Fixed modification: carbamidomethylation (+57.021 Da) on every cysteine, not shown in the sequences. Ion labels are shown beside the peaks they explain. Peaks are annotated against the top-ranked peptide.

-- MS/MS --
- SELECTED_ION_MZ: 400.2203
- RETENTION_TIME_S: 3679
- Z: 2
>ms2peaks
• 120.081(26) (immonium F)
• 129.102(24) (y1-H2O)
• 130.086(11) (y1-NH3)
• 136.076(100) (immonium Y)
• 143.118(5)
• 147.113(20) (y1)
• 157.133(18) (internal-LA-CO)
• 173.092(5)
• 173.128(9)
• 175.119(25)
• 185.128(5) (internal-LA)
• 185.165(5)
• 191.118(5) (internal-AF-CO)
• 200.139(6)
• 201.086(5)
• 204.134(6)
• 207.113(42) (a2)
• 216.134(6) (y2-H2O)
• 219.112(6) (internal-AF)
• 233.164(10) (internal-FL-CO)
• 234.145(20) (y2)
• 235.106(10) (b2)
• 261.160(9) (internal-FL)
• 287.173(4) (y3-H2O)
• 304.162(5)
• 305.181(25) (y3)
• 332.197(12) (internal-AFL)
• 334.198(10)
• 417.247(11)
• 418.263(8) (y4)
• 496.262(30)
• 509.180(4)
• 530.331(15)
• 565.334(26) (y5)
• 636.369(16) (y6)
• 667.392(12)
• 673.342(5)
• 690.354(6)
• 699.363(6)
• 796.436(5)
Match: YAFLASK
Confidence: 0.99
PTMs: none
Chemical formula: C39H58N8O10
Calculated mass: 798.4276 Da
Error: -1.9 ppm
Bond coverage: 6 of 6
From protein: Nucleolar MIF4G domain-containing protein 1 (NOM1, Q5C9Z4)
Organism: Homo sapiens
Neutral mass: 798.426 Da
Order not shown by the fragments: none

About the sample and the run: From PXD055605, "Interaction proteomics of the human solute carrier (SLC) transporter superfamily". Source organism: Homo sapiens. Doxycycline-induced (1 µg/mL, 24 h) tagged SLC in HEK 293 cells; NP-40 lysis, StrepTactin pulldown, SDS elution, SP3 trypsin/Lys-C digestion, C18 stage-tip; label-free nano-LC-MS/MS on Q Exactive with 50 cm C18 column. Sample details: strain: HEK 293 Jump In T-REx; material: cells; genotype: overexpression of strep-HA-tagged SLC15A3; treatment: doxycycline induction; dose: 1 µg/mL doxycycline; time: 24 h induction; medium: high-glucose DMEM with 10% FBS; extract: StrepTactin affinity purification. enzyme=trypsin. Spectra from Q Exactive, fragmentation method HCD.